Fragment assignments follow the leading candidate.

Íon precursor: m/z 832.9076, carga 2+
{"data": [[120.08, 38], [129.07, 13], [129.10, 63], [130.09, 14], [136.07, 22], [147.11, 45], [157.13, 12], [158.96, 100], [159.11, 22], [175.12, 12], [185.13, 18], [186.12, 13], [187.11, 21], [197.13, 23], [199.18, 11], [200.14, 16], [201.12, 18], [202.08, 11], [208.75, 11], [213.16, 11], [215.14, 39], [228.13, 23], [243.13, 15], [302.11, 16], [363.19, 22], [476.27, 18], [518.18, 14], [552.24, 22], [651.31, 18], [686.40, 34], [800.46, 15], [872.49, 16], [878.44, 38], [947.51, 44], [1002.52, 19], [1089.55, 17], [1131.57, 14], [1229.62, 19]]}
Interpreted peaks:
147.11	y(1)
363.19	y(3)
476.27	y(4)
686.40	y(6)
800.46	y(7)
947.51	y(8)
518.18	b(5)
129.10	y(1)-18
130.09	y(1)-17
120.08	imm(F)
Putative peptide: SSNNDSIFNPIISEK (confidence 0.99)
Modified residues: none | Chemical formula: C71H113N19O27 | Share of listed intensity explained: 34% | Backbone bonds with an ion: 7 of 14 | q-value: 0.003 | From protein: Transcriptional regulatory protein ASH1 (ASH1, P34233) | Protein positions: 318-332 | Organism: Saccharomyces cerevisiae | Order not fixed by the main ion series: S1-D5, S6-I7, P10-I11, S13-E14

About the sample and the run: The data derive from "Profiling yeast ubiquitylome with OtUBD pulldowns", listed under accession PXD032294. Species: Saccharomyces cerevisiae. Conditions of this sample: material: whole cell lysate, affinity pulldown eluate; medium: YPD; time: mid-exponential phase. Enzymatic digestion was performed using trypsin. Instrument used: Q Exactive.